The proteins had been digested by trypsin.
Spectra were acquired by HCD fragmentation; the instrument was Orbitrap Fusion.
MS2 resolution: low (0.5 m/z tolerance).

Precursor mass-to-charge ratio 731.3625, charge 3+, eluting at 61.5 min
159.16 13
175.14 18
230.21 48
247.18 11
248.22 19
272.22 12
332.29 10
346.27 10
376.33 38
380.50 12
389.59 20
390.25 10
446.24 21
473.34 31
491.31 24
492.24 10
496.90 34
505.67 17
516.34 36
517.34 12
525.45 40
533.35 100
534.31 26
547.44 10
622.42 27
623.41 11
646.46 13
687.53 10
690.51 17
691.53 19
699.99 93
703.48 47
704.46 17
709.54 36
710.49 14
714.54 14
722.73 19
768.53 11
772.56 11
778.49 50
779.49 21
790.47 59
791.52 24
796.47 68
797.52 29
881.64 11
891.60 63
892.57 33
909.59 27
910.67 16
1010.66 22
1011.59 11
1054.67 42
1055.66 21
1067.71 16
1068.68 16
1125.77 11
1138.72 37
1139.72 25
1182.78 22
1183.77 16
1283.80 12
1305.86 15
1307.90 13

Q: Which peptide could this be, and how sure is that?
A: [TMT6plex]-SSSMSSLTGAYTSGIPSSSR (confidence 0.99)

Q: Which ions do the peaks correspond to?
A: 175.14 (y(1)), 332.29 (y(3)-NH3), 376.33 (a(2)), 473.34 (b(3)-H2O), 491.31 (b(3)), 492.24 (b(3)+i), 516.34 (y(5)-NH3), 517.34 (y(5)-NH3+i), 533.35 (y(5)), 534.31 (y(5)+i), 622.42 (b(4)), 623.41 (b(4)+i), 646.46 (y(6)), 691.53 (b(5)-H2O), 703.48 (y(7)), 704.46 (y(7)+i), 709.54 (b(5)), 710.49 (b(5)+i), 768.53 (a(6)), 772.56 (y(8)-H2O), 778.49 (b(6)-H2O), 779.49 (b(6)-H2O+i), 790.47 (y(8)), 791.52 (y(8)+i), 796.47 (b(6)), 797.52 (b(6)+i), 891.60 (y(9)), 892.57 (y(9)+i), 909.59 (b(7)), 910.67 (b(7)+i), 1010.66 (b(8)), 1011.59 (b(8)+i), 1054.67 (y(10)), 1055.66 (y(10)+i), 1067.71 (b(9)), 1125.77 (y(11)), 1138.72 (b(10)), 1139.72 (b(10)+i), 1182.78 (y(12)), 1183.77 (y(12)+i), 1283.80 (y(13))

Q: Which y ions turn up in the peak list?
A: y1, y5, y6, y7, y8, y9, y10, y11, y12 and y13.

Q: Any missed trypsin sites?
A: No missed sites.

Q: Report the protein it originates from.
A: Nuclear envelope pore membrane protein POM 121C (POM121C, A8CG34), residues 368 to 387.

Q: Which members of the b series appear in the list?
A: b3, b4, b5, b6, b7, b8, b9 and b10.